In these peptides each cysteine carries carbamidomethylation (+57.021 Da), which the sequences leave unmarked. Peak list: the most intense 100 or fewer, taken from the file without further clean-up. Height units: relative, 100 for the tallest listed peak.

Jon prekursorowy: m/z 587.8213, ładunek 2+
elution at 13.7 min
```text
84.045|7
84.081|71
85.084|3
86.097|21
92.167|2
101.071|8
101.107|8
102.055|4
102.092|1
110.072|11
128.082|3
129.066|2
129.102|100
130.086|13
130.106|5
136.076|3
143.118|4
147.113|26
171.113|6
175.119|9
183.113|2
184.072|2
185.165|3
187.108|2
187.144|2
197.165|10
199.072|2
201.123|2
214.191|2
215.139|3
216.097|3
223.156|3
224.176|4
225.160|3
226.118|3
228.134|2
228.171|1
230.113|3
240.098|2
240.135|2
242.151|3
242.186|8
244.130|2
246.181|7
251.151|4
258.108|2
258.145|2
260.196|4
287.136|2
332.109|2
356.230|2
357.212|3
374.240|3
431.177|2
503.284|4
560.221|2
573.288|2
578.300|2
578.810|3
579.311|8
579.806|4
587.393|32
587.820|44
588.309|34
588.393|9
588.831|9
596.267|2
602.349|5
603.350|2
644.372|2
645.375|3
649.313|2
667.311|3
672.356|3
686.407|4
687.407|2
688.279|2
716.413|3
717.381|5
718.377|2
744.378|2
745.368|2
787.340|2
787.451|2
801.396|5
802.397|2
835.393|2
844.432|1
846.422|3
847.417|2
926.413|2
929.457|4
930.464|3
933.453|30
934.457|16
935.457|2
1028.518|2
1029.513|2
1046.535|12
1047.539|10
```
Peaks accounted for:
* 84.045 = imm. E-H2O
* 84.081 = imm. K-NH3
* 85.084 = imm. K-NH3 isotope
* 86.097 = imm. L/I
* 101.071 = imm. Q
* 101.107 = a1
* 102.055 = imm. E
* 129.102 = y1-H2O
* 130.086 = y1-NH3
* 130.106 = y1-H2O isotope
* 147.113 = y1
* 214.191 = a2
* 224.176 = b2-H2O
* 225.160 = b2-NH3
* 228.171 = y2-H2O
* 242.186 = b2
* 246.181 = y2
* 332.109 = internal SED
* 356.230 = y3-H2O
* 357.212 = y3-NH3
* 374.240 = y3
* 431.177 = internal SEDV
* 503.284 = y4
* 573.288 = b5
* 578.810 = precursor-H2O++
* 579.311 = precursor-NH3++
* 587.820 = precursor++
* 602.349 = y5
* 603.350 = y5 isotope
* 672.356 = b6
* 717.381 = y6
* 801.396 = b7
* 802.397 = b7 isotope
* 846.422 = y7
* 929.457 = b8
* 930.464 = b8 isotope
* 933.453 = y8
* 934.457 = y8 isotope
* 935.457 = y8 2nd isotope
* 1028.518 = b9
* 1029.513 = b9 isotope
* 1046.535 = y9
* 1047.539 = y9 isotope
Top hit: KLSEDVEQVK
Chance of being right: 99%
Formula: C50H87N13O19; Theoretical neutral mass: 1173.6241 Da; Mass error: +3.3 ppm; Bond coverage: 9 of 9; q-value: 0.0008; Protein match: Syntaxin-1B (Stx1b, P61264); Residues: 45-54; Species: Mus musculus; Neutral mass: 1173.628 Da; Residues the ladder does not order: none

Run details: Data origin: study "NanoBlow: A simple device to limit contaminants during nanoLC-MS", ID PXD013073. Sample species: Mus musculus. Sample details: material: brain tryptic digest; dose: 500 ng peptide injected. The enzyme used for digestion was trypsin. Acquired on Q Exactive with HCD.